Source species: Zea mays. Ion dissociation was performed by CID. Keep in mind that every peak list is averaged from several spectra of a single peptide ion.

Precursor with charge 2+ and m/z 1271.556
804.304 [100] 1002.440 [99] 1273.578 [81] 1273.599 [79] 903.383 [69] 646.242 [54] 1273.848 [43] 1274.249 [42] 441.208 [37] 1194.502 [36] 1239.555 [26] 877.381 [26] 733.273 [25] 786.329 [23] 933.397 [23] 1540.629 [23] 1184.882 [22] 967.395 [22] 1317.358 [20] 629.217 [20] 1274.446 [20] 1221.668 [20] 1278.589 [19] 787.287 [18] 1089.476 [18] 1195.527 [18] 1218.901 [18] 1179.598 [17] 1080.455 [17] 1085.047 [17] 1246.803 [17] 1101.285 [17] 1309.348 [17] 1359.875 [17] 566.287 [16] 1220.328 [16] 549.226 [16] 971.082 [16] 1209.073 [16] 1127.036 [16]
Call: DAMDNVSAVVSC(+57.02)VGGFGSNSFMYK (highly likely, 90%)
Calculated mass: 2541.0974 Da; Share of listed intensity explained: 44%
Peak assignments: 804.304 is b8, 1002.440 is b10, 903.383 is b9, 646.242 is b6, 441.208 is y3, 1194.502 is y11, 733.273 is b7, 933.397 is y8, 1540.629 is y14, 629.217 is b6-NH3, 787.287 is b8-NH3, 1089.476 is b11, 1080.455 is y9